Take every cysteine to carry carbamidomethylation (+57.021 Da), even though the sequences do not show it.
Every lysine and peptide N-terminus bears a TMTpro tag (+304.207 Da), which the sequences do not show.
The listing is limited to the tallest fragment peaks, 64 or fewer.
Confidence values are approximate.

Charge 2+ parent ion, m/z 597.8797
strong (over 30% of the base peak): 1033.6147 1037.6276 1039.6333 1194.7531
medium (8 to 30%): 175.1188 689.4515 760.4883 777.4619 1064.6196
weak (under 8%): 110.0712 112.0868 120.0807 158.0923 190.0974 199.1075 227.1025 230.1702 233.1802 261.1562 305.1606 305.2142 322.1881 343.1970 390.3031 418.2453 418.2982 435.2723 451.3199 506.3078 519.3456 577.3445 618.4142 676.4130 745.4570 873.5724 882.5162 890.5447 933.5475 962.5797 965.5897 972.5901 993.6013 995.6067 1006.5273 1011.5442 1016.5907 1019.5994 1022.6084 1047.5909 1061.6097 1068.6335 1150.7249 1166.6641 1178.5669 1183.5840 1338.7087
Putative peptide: LTVAAIFR, very strong, 99%
PTMs: only the fixed ones
Molecular formula: C50[13C]7H96N12[15N]2O13
Monoisotopic mass: 1193.7457 Da
Error: -0.7 ppm
Cleavages seen: 7 of 7
Stretches of unproven order: none
Assigned peaks:
y1 175.1188
y2 322.1881
y3 435.2723
y4 506.3078
y5 577.3445
y6 676.4130
y7 777.4619
b1 418.2982
b2 519.3456
b3 618.4142
b4 689.4515
b5 760.4883
b6 873.5724
y1-NH3 158.0923
y2-NH3 305.1606
y3-NH3 418.2453
a1 390.3031
parent 1194.7531
internal TVAA 343.1970
imm. R-NH3 112.0868
imm. F 120.0807
tag ion 305.2142

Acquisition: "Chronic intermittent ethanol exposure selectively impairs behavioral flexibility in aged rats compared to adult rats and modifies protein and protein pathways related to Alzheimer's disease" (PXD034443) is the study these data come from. The biological material was derived from Rattus norvegicus. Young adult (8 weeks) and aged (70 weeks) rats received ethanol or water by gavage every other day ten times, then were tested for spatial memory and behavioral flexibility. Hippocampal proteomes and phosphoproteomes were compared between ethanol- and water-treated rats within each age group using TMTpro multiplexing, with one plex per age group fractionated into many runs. Sample conditions: material: hippocampus; time: young adult (8 weeks old at start); tmt mix: ethanol gavage and water gavage rats; fraction: 23. Protease: trypsin. Instrument: Q Exactive HF.